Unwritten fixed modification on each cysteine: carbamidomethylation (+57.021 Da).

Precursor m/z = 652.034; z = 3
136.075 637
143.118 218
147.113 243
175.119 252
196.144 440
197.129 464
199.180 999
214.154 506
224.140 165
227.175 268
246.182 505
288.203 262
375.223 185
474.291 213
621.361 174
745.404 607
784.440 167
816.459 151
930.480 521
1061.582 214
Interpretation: LILTNEVAGLGGAGDVVEVK
Probability correct: 90%
Chemical formula: C86H148N22O29
Intensity explained: 49%
Cleavages seen: 7 of 19
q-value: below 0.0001
Observed mass: 1953.080 Da
Stretches of unproven order: L3-L10, G11-A13, G14-V16
Identified fragments: 147.113: y1, 199.180: a2, 227.175: b2, 246.182: y2, 375.223: y3, 474.291: y4, 745.404: y7, 930.480: y10

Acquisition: The specimen is from Microbacterium sp. LEw-1055. The sample: strain: Viu22. The proteins had been digested by trypsin. Acquired on Q Exactive HF.